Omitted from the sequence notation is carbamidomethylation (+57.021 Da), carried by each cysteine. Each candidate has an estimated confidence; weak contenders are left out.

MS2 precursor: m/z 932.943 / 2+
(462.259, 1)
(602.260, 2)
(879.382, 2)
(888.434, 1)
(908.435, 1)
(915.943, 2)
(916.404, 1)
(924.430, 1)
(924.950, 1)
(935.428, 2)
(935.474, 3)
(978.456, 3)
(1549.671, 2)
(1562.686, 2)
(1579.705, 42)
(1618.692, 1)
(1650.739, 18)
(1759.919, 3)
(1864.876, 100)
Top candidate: TIAPCQK(+72.02)AM(+15.99)QDAEVSK (0.30); else TIAPCQKAM(+15.99)QDAEVSK(+72.02) (0.05)
Observed mass: 1863.871 Da
Fragment matches, assuming the first: {"462.259": "y4", "924.430": "parent-NH3^2", "1562.686": "y13-NH3", "1579.705": "y13", "1650.739": "y14", "1864.876": "parent"}

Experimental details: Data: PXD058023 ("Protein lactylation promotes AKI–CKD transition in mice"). This one is from Mus musculus. The study asks whether protein lactylation drives the transition from acute kidney injury to chronic kidney disease in mice. Severe and moderate ischemic AKI models (35 or 25 min bilateral renal ischemia) were compared, and the lactylome of kidney tissue was profiled over time after injury. Recorded for this sample: material: kidney. Peptides were generated by digestion with trypsin. Note that the instrument was timsTOF Pro. Charge deconvolution was applied to those fragments whose charge was readable.